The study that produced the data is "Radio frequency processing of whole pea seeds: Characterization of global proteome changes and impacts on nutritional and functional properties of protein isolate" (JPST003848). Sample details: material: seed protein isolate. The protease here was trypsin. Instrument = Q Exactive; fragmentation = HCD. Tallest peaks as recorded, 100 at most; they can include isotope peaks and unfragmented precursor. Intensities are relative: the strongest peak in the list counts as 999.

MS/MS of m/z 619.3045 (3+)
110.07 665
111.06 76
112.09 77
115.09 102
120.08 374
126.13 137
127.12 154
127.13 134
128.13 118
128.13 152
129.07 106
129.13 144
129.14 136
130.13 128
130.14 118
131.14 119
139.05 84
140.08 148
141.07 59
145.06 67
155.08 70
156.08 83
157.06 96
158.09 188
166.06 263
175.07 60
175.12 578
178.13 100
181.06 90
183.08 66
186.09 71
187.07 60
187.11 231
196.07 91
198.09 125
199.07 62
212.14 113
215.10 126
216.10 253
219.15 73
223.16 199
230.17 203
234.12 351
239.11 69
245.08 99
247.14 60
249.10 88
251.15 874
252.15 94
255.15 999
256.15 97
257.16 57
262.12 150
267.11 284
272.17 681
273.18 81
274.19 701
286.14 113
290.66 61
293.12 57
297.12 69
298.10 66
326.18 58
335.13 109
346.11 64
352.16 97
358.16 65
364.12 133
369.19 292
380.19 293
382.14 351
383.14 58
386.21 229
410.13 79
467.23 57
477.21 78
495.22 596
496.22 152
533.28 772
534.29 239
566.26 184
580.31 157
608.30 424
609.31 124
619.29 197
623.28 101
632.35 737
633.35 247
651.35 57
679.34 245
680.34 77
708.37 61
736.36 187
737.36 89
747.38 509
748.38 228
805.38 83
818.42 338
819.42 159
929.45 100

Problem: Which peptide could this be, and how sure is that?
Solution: LHEDLAGSSQADVFNPR
Conf.: 0.99

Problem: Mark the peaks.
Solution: 110.07 imm(H) | 112.09 imm(R-NH3) | 120.08 imm(F) | 126.13 reporter | 127.12 reporter | 127.13 reporter | 128.13 reporter | 128.13 reporter | 129.07 internal-AG | 129.13 reporter | 129.14 reporter | 130.13 reporter | 130.14 reporter | 131.14 reporter | 145.06 internal-GS | 157.06 internal-SS-H2O | 158.09 y1-NH3 | 175.07 internal-SS | 175.12 y1 | 187.07 internal-AD | 187.11 internal-DV-CO | 198.09 internal-SQ-H2O | 215.10 internal-DV | 216.10 internal-SQ | 219.15 internal-VF-CO | 223.16 a2 | 234.12 internal-FN-CO | 239.11 internal-HE-CO | 245.08 internal-ED | 247.14 internal-VF | 249.10 internal-HE-H2O | 251.15 b2 | 252.15 b2+i | 255.15 y2-NH3 | 256.15 y2-NH3+i | 262.12 internal-FN | 267.11 internal-HE | 272.17 y2 | 273.18 y2+i | 286.14 internal-ADV | 358.16 internal-EDL | 364.12 internal-HED-H2O | 369.19 y3-NH3 | 380.19 b3 | 382.14 internal-HED | 383.14 internal-HED+i | 386.21 y3 | 467.23 a4 | 477.21 b4-H2O | 495.22 b4 | 496.22 b4+i | 533.28 y4 | 534.29 y4+i | 580.31 a5 | 608.30 b5 | 609.31 b5+i | 632.35 y5 | 633.35 y5+i | 651.35 a6 | 679.34 b6 | 680.34 b6+i | 708.37 a7 | 736.36 b7 | 737.36 b7+i | 747.38 y6 | 748.38 y6+i | 805.38 b8-H2O | 818.42 y7 | 819.42 y7+i | 929.45 y8-NH3

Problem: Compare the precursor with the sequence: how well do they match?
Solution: Calculated m/z 619.3026 implies an error of +3.0 ppm.